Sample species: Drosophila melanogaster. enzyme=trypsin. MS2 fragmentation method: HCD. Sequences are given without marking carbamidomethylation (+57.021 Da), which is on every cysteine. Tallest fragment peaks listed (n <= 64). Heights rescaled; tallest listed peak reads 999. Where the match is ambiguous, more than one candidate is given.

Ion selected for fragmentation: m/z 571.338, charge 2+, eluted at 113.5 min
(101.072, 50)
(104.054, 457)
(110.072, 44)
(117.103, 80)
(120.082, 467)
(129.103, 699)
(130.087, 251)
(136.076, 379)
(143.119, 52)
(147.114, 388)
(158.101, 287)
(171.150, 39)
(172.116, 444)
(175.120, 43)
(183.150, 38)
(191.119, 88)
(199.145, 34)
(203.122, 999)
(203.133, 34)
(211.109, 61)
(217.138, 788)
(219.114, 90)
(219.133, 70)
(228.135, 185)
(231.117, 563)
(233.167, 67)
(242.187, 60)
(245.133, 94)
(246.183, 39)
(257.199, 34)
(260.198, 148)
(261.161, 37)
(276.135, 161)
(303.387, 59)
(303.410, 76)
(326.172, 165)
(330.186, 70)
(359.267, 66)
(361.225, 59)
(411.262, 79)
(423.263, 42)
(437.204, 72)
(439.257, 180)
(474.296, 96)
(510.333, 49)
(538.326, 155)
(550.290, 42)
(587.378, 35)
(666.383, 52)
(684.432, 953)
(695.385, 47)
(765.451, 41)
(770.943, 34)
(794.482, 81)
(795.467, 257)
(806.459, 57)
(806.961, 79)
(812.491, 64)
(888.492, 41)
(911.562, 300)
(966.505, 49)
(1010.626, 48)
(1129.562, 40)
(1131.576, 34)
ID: MVVQPLDLVK
How sure: very high, 99%
Alternatives: -
PTMs: none; Formula: C52H92N12O14S; Cleavages seen: 9 of 9; Observed mass: 1140.661 Da; Cleavage: one end was not made by the enzyme; Residues whose order the peaks leave open: none
Fragment assignments:
(101.072, 50) (imm. Q)
(104.054, 457) (imm. M)
(110.072, 44) (?)
(117.103, 80) (?)
(120.082, 467) (?)
(129.103, 699) (y1-H2O)
(130.087, 251) (y1-NH3)
(136.076, 379) (?)
(143.119, 52) (?)
(147.114, 388) (y1)
(158.101, 287) (?)
(171.150, 39) (int. VV-CO)
(172.116, 444) (?)
(175.120, 43) (?)
(183.150, 38) (?)
(191.119, 88) (?)
(199.145, 34) (int. VV)
(203.122, 999) (a2)
(203.133, 34) (?)
(211.109, 61) (?)
(217.138, 788) (?)
(219.114, 90) (?)
(219.133, 70) (?)
(228.135, 185) (int. VQ)
(231.117, 563) (b2)
(233.167, 67) (?)
(242.187, 60) (?)
(245.133, 94) (?)
(246.183, 39) (y2)
(257.199, 34) (?)
(260.198, 148) (?)
(261.161, 37) (?)
(276.135, 161) (?)
(303.387, 59) (?)
(303.410, 76) (?)
(326.172, 165) (int. PLD)
(330.186, 70) (b3)
(359.267, 66) (y3)
(361.225, 59) (?)
(411.262, 79) (?)
(423.263, 42) (?)
(437.204, 72) (?)
(439.257, 180) (int. PLDL)
(474.296, 96) (y4)
(510.333, 49) (?)
(538.326, 155) (int. PLDLV)
(550.290, 42) (?)
(587.378, 35) (y5)
(666.383, 52) (?)
(684.432, 953) (y6)
(695.385, 47) (?)
(765.451, 41) (?)
(770.943, 34) (?)
(794.482, 81) (y7-H2O)
(795.467, 257) (y7-NH3)
(806.459, 57) (?)
(806.961, 79) (?)
(812.491, 64) (y7)
(888.492, 41) (?)
(911.562, 300) (y8)
(966.505, 49) (?)
(1010.626, 48) (y9)
(1129.562, 40) (?)
(1131.576, 34) (?)